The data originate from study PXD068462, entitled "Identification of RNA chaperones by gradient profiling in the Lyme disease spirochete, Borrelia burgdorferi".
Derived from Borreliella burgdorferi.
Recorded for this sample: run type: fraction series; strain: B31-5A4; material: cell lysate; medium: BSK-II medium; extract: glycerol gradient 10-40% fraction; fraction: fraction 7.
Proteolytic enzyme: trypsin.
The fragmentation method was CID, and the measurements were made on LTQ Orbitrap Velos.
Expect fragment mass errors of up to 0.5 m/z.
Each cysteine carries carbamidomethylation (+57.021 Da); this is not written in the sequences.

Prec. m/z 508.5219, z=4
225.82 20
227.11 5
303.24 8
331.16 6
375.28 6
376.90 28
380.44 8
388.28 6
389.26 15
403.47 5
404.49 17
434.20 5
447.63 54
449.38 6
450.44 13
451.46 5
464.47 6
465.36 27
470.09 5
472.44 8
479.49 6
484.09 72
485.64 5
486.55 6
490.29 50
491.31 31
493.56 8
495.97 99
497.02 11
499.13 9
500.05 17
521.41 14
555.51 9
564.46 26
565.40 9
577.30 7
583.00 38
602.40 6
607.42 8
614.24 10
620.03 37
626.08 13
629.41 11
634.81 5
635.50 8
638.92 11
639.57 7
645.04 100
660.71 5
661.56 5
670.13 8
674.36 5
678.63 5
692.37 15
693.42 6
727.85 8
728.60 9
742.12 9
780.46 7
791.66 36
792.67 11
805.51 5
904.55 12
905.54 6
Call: VGEYKDIVHPISQDFRK, probability 99%
Modified residues: none
Chemical formula: C92H143N25O27
Theoretical neutral mass: 2030.0585 Da
Explained intensity: 52%
Cleavages seen: 11 of 16
Fragment ions: {"225.82": "y3++", "303.24": "y2", "376.90": "y9+++", "447.63": "y11+++ or y7++", "449.38": "b4", "450.44": "y3", "451.46": "y3 iso1", "495.97": "y8++", "521.41": "b9++", "555.51": "y9-H2O++", "564.46": "y9++", "583.00": "y14+++", "614.24": "y10++", "626.08": "y15+++ or b11++", "629.41": "b16+++", "645.04": "y16+++", "674.36": "b6-H2O", "692.37": "b6", "780.46": "y6", "791.66": "b14++", "805.51": "b7", "904.55": "b8", "905.54": "b8 iso1"}